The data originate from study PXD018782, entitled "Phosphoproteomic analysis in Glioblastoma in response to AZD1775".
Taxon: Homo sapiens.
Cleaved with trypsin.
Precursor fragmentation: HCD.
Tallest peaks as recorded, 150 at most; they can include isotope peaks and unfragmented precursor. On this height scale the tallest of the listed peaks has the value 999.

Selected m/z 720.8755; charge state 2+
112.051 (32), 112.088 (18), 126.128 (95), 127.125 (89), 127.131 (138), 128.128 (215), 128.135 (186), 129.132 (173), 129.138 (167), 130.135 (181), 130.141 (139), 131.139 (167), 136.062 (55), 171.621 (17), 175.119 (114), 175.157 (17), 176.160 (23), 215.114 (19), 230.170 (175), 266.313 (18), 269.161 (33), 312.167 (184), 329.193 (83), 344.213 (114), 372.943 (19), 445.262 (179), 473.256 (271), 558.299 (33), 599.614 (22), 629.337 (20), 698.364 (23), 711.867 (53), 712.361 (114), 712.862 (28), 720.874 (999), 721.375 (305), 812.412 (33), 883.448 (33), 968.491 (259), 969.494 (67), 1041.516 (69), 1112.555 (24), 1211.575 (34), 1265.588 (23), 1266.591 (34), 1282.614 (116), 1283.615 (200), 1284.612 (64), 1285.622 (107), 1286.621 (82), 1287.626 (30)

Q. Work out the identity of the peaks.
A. 175.12 is y1, 329.19 is y3, 558.30 is y6, 629.34 is y7, 968.49 is y10, 344.21 is b1, 473.26 is b2, 698.36 is b4, 812.41 is b5, 883.45 is b6, 1041.52 is b8, 1112.56 is b9, 215.11 is y2-NH3, 312.17 is y3-NH3, 445.26 is a2, 711.87 is parent-H2O++, 712.36 is parent-NH3++, 720.87 is parent++, 112.09 is R-NH3 immonium, 230.17 is whole tag, 126.13 is reporter ion, 127.13 is reporter ion, 127.13 is reporter ion, 128.13 is reporter ion, 128.14 is reporter ion, 129.13 is reporter ion, 129.14 is reporter ion, 130.14 is reporter ion, 130.14 is reporter ion, 131.14 is reporter ion, 712.86 is parent-NH3++ M+1, 721.38 is parent++ M+1, 969.49 is y10 M+1

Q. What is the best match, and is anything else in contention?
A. (+229.16)-NEPQNATGAPGR (almost certain, 99%)

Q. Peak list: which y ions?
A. y1, y3, y6, y7 and y10.

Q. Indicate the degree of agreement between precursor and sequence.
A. The expected m/z is 720.8733, making the error +3.1 ppm.

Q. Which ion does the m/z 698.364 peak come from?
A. Peak at m/z 698.364, assigned b4: the first 4 residues (NEPQ), charge 1+.

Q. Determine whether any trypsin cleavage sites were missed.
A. Zero.